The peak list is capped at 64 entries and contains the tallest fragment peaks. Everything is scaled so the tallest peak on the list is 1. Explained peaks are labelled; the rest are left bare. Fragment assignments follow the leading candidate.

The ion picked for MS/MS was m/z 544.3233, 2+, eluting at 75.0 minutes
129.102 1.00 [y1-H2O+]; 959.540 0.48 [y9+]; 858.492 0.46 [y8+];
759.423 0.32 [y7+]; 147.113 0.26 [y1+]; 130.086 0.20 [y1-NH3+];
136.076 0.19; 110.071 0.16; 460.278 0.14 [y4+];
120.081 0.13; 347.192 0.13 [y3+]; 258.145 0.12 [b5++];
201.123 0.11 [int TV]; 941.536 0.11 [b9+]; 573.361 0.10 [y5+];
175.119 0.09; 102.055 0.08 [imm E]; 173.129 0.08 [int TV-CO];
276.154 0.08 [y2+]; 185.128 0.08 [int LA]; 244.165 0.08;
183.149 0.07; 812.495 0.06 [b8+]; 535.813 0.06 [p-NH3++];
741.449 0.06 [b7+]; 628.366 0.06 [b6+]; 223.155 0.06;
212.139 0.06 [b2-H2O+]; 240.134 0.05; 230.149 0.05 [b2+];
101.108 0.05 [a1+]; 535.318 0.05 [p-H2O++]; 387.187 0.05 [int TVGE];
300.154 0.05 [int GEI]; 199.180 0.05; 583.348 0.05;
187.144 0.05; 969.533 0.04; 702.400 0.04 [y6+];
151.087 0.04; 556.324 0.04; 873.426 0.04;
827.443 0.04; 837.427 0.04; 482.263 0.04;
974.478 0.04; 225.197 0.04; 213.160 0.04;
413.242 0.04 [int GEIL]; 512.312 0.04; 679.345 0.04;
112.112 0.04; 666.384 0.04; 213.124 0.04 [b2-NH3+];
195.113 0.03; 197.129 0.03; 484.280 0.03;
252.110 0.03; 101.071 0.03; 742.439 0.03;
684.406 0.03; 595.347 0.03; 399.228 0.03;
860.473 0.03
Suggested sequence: KTVGEILAEK (very strong, 99%)
Modifications: none
Formula: C48H86N12O16
Theoretical neutral mass: 1086.6285 Da
Precursor error: +3.3 ppm
Share of listed intensity explained: 70%
Measured neutral mass: 1086.632 Da
Order not shown by the fragments: none

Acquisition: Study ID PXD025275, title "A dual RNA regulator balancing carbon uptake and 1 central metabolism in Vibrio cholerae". Organism(s): Vibrio cholerae O1 biovar El Tor str. N16961. Co-immunoprecipitation proteomics to identify proteins binding the small protein VcdP in Vibrio cholerae. Wild-type cells carrying an empty vector control or a SPA-tagged VcdP over-expression plasmid were pulled down with anti-FLAG antibody, in three replicates each. Anti-FLAG co-immunoprecipitation from mid-log LB cultures; SP3 cleanup, reduction, alkylation, trypsin digestion; nanoLC on Acclaim PepMap C18 (50 cm) coupled to Q Exactive Plus; Proteome Discoverer SequestHT search. Experimental condition: material: cell lysate immunoprecipitate; genotype: wild type with empty vector control; treatment: anti-FLAG pull-down; medium: LB; time: mid-log phase. The protease here was trypsin. For these measurements the instrument was Q Exactive Plus and fragmentation was done by HCD.